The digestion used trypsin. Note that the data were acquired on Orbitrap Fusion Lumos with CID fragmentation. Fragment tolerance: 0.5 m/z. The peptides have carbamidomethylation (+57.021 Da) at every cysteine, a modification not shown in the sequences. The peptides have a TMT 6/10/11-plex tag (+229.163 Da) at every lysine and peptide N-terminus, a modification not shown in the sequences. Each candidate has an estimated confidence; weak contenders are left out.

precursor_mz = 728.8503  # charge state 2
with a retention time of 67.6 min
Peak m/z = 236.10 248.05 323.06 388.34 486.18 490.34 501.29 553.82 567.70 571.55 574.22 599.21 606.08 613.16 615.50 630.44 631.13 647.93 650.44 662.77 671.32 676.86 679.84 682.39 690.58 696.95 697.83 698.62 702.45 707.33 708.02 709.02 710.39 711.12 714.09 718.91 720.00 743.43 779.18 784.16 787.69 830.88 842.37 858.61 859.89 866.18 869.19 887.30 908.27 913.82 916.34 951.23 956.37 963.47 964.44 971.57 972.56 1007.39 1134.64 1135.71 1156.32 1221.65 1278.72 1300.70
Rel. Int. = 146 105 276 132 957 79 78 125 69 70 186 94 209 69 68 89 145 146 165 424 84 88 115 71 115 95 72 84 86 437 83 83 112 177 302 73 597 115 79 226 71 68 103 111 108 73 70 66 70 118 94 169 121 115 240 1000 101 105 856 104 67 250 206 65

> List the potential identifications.
ASLNGADIYSGC, firm, 99%

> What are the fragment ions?
971.57: b8, 486.18: y4, 1134.64: b9, 720.00: precursor-H2O++, 323.06: y3, 1221.65: b10, 1278.72: b11, 236.10: y2, 388.34: b2, 956.37: y9, 743.43: b6, 858.61: b7, 1135.71: b9 isotope, 842.37: y8, 972.56: b8 isotope, 599.21: y5, 501.29: b3, 615.50: b4

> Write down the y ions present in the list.
y2, y3, y4, y5, y8 and y9.